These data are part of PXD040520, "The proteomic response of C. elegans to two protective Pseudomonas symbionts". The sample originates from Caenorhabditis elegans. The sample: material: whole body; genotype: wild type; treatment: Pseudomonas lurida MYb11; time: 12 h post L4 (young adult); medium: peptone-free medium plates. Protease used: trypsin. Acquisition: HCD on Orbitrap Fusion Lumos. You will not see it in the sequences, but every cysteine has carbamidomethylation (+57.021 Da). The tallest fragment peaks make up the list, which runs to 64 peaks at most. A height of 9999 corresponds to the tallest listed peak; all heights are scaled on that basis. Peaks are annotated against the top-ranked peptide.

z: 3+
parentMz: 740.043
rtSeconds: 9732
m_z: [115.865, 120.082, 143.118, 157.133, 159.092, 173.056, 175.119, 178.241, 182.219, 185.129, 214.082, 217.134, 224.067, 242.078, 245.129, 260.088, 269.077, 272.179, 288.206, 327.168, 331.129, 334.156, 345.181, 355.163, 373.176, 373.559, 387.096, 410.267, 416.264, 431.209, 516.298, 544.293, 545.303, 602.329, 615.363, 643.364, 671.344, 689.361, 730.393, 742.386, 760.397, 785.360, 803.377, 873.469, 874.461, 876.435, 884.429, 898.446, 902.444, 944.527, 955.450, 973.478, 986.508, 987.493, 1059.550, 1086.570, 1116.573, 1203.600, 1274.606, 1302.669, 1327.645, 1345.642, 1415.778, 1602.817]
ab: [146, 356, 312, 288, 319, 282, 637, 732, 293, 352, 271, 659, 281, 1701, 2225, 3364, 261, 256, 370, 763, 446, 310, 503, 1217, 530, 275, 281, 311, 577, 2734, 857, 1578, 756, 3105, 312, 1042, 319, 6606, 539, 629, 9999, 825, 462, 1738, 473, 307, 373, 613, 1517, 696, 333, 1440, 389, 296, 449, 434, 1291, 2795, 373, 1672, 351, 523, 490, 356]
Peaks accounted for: 120.082 is F immonium | 157.133 is internal-AI-CO | 159.092 is W immonium | 173.056 is b2 | 175.119 is y1 | 185.129 is internal-AI | 217.134 is internal-PF-CO | 242.078 is b3-H2O | 245.129 is internal-PF | 260.088 is b3 | 288.206 is y2 | 331.129 is internal-SGDA | 334.156 is internal-FW | 345.181 is y6^2 | 355.163 is b4-H2O | 373.176 is b4 | 416.264 is y3 | 431.209 is internal-PFW | 544.293 is internal-IPFW | 545.303 is y4 | 602.329 is y5 | 643.364 is internal-PFWIV | 671.344 is y6-H2O | 689.361 is y6 | 730.393 is internal-PFWIVS | 742.386 is y7-H2O | 760.397 is y7 | 785.360 is b7-H2O | 803.377 is b7 | 873.469 is y8 | 898.446 is b8-H2O | 944.527 is y9 | 1059.550 is y10 | 1116.573 is y11 | 1203.600 is y12 | 1274.606 is b12 | 1302.669 is y13 | 1327.645 is b13-H2O | 1345.642 is b13
Candidate: DGSIPFWIVSGDAIASGEQLR (almost certain)
Molecular formula: C99H152N26O32
Calculated mass: 2217.1066 Da
Matched intensity: 82%
Backbone bonds with an ion: 17 of 20
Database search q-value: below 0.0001
Protein: ERGIC-53-like protein (ile-1, G5EDE8)
Measured neutral mass: 2217.107 Da
Residues whose order the peaks leave open: D1-G2, P5-W7